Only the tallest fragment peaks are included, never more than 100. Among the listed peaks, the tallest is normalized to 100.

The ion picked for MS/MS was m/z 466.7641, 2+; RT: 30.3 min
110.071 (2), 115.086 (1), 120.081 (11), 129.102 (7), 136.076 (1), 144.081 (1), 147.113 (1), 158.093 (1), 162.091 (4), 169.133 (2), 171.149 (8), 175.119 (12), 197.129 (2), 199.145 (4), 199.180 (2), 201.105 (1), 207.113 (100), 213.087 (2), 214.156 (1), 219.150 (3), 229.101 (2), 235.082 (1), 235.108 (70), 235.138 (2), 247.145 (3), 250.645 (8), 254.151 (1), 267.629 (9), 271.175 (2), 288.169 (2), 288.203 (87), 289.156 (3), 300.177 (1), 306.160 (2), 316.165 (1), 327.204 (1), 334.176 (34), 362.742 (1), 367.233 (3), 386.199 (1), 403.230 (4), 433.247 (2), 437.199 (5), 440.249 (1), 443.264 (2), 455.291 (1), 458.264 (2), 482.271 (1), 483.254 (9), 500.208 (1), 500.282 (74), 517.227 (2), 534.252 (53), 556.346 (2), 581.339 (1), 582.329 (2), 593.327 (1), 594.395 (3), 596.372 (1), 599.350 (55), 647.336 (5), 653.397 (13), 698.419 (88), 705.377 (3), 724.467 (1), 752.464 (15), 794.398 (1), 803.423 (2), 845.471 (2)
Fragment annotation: {"y1+": 175.12, "y2+": 288.20, "y3+": 403.23, "y4+": 500.28, "y4++": 250.65, "y5+": 599.35, "y5++": 300.18, "y6+": 698.42, "b2+": 235.11, "b3+": 334.18, "b4+": 433.25, "y1-NH3+": 158.09, "y2-NH3+": 271.18, "y3-NH3+": 386.20, "y4-H2O+": 482.27, "y4-NH3+": 483.25, "y5-H2O+": 581.34, "y5-NH3+": 582.33, "b3-H2O+": 316.17, "a2+": 207.11, "internal VP-CO": 169.13, "internal VV-CO": 171.15, "internal VP": 197.13, "internal VV": 199.15, "internal PD": 213.09, "internal FV-CO": 219.15, "internal FV": 247.15, "internal FVVP": 443.26, "immonium F": 120.08}
Match: SFVVPDLR
Reliability: 99%
Formula: C43H69N11O12 | Monoisotopic mass: 931.5127 Da | Error: +1.0 ppm | Explained intensity: 78% | Backbone bonds with an ion: 6 of 7 | Protein match: LUD domain-containing protein (Amuc_1287, B2URM7) | Observed mass: 931.514 Da

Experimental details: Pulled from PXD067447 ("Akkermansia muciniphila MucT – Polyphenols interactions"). This one is from Akkermansia muciniphila ATCC BAA-835. Sample details: strain: MucT (ATCC BAA-835); material: cells; medium: basal medium; treatment: vehicle control; time: 21 h. The digest was prepared with trypsin. Instrument and fragmentation method: Orbitrap Exploris 480, HCD.